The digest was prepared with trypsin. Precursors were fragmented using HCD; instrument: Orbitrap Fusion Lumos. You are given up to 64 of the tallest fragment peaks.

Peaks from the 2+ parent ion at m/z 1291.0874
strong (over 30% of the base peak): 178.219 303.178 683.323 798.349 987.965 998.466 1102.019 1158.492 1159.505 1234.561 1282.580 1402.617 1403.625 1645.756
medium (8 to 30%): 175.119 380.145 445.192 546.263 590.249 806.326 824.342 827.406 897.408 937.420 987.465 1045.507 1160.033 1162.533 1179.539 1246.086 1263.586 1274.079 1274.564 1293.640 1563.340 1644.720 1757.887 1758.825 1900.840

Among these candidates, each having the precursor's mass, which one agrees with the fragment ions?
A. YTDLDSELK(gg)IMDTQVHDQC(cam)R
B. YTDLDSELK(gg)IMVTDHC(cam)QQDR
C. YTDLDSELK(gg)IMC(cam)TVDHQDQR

C, sequence YTDLDSELK(gg)IMC(cam)TVDHQDQR. Number of matched b and y ions: 8 for A, 9 for B and 14 for C.

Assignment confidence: 99%
Interpreted peaks: 683.323 y5; 303.178 y2; 1403.625 y11 M+1; 1402.617 y11; 1159.505 y9 M+1; 1282.580 parent-NH3²⁺; 1158.492 y9; 798.349 y6; 998.466 y8; 546.263 y4; 1179.539 b9; 380.145 b3; 987.465 y15²⁺; 1162.533 b9-NH3; 897.408 y7; 806.326 b7-H2O; 445.192 int(TDLD); 937.420 b8; 175.119 y1; 824.342 b7; 590.249 b5-H2O